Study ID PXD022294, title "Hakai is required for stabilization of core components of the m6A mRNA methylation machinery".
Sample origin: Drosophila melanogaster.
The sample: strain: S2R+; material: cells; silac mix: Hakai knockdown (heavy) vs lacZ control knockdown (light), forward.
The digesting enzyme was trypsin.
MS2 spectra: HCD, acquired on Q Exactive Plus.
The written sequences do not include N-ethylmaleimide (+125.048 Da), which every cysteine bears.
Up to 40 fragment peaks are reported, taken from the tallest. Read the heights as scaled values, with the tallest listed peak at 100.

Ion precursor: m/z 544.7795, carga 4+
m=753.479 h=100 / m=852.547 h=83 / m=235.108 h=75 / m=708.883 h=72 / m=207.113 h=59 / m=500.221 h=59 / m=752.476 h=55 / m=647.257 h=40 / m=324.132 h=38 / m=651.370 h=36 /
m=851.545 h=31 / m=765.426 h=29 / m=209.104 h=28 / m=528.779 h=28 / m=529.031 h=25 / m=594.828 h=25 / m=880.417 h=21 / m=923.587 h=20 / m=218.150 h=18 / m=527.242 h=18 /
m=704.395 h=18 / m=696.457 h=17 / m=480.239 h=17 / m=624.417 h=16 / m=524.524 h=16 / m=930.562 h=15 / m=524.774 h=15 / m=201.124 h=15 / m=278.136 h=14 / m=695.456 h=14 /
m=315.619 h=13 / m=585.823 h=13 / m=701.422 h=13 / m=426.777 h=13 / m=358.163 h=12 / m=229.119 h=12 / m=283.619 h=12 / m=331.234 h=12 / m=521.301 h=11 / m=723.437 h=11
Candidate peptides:
* DRNNM(ox)LDLEETKQEILAK 99%
Modified residues: oxidation on M5
Backbone bonds with an ion: 9 of 17
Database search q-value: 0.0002
Protein: Nuclear autoantigenic sperm protein homolog (Nasp, Q9I7K6)
Location: 373-390
Organism: Drosophila melanogaster
Order taken from the database: D1-N4, T11-K12, Q13-I15, A17-K18
Ion assignments:
m=753.479 h=100 "unknown" / m=852.547 h=83 "unknown" / m=235.108 h=75 "unknown" / m=708.883 h=72 "y12++" / m=207.113 h=59 "unknown" / m=500.221 h=59 "b4" / m=752.476 h=55 "unknown" / m=647.257 h=40 "b5" / m=324.132 h=38 "b5++" / m=651.370 h=36 "y11++" /
m=851.545 h=31 "unknown" / m=765.426 h=29 "y13++" / m=209.104 h=28 "unknown" / m=528.779 h=28 "precursor-CH4SO++++" / m=529.031 h=25 "precursor-CH4SO++++ isotope" / m=594.828 h=25 "y10++" / m=880.417 h=21 "unknown" / m=923.587 h=20 "unknown" / m=218.150 h=18 "y2" / m=527.242 h=18 "unknown" /
m=704.395 h=18 "unknown" / m=696.457 h=17 "unknown" / m=480.239 h=17 "unknown" / m=624.417 h=16 "unknown" / m=524.524 h=16 "unknown" / m=930.562 h=15 "y8" / m=524.774 h=15 "unknown" / m=201.124 h=15 "y2-NH3" / m=278.136 h=14 "unknown" / m=695.456 h=14 "unknown" /
m=315.619 h=13 "b5-NH3++" / m=585.823 h=13 "y10-H2O++" / m=701.422 h=13 "y6" / m=426.777 h=13 "unknown" / m=358.163 h=12 "int DLE" / m=229.119 h=12 "unknown" / m=283.619 h=12 "unknown" / m=331.234 h=12 "y3" / m=521.301 h=11 "y9-H2O++" / m=723.437 h=11 "unknown"